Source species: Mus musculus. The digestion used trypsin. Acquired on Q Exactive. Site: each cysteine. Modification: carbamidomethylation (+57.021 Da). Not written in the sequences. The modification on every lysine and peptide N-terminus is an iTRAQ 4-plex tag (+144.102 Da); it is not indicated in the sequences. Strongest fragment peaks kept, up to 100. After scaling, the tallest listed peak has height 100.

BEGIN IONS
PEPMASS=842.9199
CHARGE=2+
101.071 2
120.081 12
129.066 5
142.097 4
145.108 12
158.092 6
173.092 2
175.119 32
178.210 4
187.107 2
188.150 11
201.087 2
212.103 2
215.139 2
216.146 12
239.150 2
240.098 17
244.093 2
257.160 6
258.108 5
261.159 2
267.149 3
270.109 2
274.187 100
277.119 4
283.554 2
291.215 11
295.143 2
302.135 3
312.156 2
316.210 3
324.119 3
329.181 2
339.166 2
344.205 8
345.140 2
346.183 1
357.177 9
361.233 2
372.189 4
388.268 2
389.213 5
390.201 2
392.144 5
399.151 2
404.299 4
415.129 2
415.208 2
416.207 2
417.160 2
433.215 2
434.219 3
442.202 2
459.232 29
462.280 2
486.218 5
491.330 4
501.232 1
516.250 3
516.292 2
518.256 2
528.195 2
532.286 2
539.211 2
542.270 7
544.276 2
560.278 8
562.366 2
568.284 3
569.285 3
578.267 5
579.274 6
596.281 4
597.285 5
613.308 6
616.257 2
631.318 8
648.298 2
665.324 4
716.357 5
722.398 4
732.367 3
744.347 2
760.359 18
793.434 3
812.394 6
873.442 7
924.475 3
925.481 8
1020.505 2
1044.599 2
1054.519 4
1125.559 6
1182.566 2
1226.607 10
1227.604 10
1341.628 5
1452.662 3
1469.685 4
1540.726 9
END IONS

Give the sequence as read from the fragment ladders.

From precursor m/z 842.9199 and charge 2+, the neutral mass comes to 1683.825 Da.

The y ions, taken from the C-terminus, build up from water plus a proton (19.018):
y1 175.119: +156.101 = R
y2 274.187: +99.068 = V
y3 389.213: +115.026 = D
y4 518.256: +129.043 = E
y5 665.324: +147.068 = F
y6 812.394: +147.070 = F
y7 925.481: +113.087 = L/I
y8 1054.519: +129.038 = E
y9 1125.559: +71.040 = A
y10 1226.607: +101.048 = T
y11 1341.628: +115.021 = D
y12 1469.685: +128.057 = Q
From the final y ion to the full peptide (MH+): 215.15 = A with the terminal +144.10

Beginning at a proton (1.007), read the b ions from the N-terminus:
b1 216.146: +215.139 = A with the terminal +144.10
b2 344.205: +128.059 = Q
b3 459.232: +115.027 = D
b4 560.278: +101.046 = T
b5 631.318: +71.040 = A
b6 760.359: +129.041 = E
b7 873.442: +113.083 = L/I
b8 1020.505: +147.063 = F

The match is AQDTAELFFEDVR (calculated mass 1683.823 Da). Caveat: nothing in these steps tells L from I.

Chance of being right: 0.99
Labelled peaks: 175.12 (y1+), 274.19 (y2+), 389.21 (y3+), 518.26 (y4+), 665.32 (y5+), 812.39 (y6+), 925.48 (y7+), 1054.52 (y8+), 1125.56 (y9+), 1226.61 (y10+), 1341.63 (y11+), 1469.69 (y12+), 216.15 (b1+), 344.21 (b2+), 459.23 (b3+), 560.28 (b4+), 631.32 (b5+), 760.36 (b6+), 873.44 (b7+), 1020.51 (b8+), 158.09 (y1-NH3+), 257.16 (y2-NH3+), 372.19 (y3-NH3+), 501.23 (y4-NH3+), 648.30 (y5-NH3+), 1452.66 (y12-NH3+), 442.20 (b3-NH3+), 542.27 (b4-H2O+), 613.31 (b5-H2O+), 188.15 (a1+), 316.21 (a2+), 532.29 (a4+), 732.37 (a6+), 173.09 (internal-TA), 201.09 (internal-AE), 244.09 (internal-QD), 261.16 (internal-LF), 267.15 (internal-FF-CO), 277.12 (internal-FE), 295.14 (internal-FF), 302.14 (internal-TAE), 345.14 (internal-QDT), 390.20 (internal-ELF), 392.14 (internal-FED), 417.16 (internal-DTAE), 539.21 (internal-FFED), 101.07 (Q immonium), 120.08 (F immonium), 145.11 (cleaved tag), 1227.60 (y10+ iso1)